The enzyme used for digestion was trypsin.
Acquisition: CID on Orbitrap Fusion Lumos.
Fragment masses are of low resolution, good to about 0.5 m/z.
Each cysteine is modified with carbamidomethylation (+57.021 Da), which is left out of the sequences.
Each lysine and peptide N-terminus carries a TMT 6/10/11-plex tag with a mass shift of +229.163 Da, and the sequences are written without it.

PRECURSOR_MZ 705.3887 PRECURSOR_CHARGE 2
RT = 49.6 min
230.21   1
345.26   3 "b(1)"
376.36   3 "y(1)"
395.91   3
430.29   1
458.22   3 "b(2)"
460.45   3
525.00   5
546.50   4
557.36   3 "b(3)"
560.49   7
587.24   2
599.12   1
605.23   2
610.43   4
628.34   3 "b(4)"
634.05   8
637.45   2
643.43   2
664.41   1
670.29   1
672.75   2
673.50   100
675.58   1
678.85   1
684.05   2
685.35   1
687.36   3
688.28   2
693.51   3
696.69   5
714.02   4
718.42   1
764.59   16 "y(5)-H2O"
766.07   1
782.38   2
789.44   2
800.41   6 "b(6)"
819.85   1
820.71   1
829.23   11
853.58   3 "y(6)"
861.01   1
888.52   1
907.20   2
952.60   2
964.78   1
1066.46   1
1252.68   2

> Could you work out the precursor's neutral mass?
M = (m/z − 1.00728) × 2 = 1408.763 Da.

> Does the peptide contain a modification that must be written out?
Yes, the peptide is modified: oxidation on M7.

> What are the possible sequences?
DIVAGDM[Oxidation]SK
Posterior probability: 0.99

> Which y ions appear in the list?
y1 and y6.

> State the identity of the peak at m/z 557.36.
The annotation at m/z 557.36 is b(3), which stands for the first 3 residues (DIV), charge 1+.